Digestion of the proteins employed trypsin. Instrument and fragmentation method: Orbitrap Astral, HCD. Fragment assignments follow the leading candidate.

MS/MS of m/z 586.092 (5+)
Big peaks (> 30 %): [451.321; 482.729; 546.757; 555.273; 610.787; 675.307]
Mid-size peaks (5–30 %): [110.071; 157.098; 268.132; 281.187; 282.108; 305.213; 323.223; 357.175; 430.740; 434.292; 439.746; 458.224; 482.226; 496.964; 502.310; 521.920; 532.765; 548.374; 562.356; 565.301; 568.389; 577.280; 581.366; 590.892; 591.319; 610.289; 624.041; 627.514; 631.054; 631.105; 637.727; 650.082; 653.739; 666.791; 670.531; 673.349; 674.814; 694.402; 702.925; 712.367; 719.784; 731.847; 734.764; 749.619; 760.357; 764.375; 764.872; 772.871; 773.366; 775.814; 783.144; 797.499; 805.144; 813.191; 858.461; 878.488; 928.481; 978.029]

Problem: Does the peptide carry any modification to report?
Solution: Yes, it has a TMTpro tag on the N-terminus and a TMTpro tag on K20.

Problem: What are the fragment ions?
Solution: 451.321: y1, 694.402: y3, 878.488: y5, 439.746: y5²⁺, 565.301: b2, 712.367: b3, 482.729: b5²⁺, 546.757: b6²⁺, 610.787: b7²⁺, 675.307: b8²⁺, 731.847: b9²⁺, 434.292: y1-NH3, 562.356: y2-NH3, 430.740: y5-H2O²⁺, 673.349: y10-H2O²⁺, 666.791: b8-NH3²⁺, 773.366: b10-H2O²⁺, 357.175: internal PSTA, 110.071: immonium H, 305.213: cleaved tag

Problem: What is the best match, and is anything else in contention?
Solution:
- [TMTpro]-MEFHDQQELTPSTAEPSDQK[TMTpro] (prob. 0.99)